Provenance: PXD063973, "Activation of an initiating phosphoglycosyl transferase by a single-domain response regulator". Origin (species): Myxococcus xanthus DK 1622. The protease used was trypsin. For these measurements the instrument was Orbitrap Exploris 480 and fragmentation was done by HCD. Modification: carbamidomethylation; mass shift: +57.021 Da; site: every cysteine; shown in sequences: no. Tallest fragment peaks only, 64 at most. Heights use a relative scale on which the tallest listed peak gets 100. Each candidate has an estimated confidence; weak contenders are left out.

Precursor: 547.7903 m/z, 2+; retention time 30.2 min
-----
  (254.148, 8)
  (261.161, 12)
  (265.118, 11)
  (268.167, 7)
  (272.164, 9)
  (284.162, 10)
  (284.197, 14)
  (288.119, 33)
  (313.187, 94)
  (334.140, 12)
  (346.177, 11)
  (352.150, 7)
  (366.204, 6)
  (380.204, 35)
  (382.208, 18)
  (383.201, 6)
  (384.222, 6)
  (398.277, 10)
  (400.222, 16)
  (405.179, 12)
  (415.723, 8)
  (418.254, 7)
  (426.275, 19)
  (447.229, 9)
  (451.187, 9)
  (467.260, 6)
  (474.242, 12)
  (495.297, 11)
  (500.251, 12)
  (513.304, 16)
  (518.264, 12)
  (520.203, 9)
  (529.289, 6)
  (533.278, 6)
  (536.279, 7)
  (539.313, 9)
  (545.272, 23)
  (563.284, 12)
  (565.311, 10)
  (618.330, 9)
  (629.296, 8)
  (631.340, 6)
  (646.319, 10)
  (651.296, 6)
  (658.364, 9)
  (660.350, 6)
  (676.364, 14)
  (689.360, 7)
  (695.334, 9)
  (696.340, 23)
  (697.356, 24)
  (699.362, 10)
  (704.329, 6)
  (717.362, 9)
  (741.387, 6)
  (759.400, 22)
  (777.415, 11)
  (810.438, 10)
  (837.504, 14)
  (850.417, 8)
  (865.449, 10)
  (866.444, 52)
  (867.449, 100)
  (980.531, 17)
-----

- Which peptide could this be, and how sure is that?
  IQALSYTADL
How sure: almost certain, 98%
Runners-up: n/a

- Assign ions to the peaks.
  288.119 is internal TAD, 313.187 is b3, 334.140 is internal SYT-H2O, 352.150 is internal SYT, 398.277 is a4, 400.222 is internal QALS, 426.275 is b4, 495.297 is b5-H2O, 513.304 is b5, 651.296 is y6-H2O, 676.364 is b6, 759.400 is b7-H2O, 777.415 is b7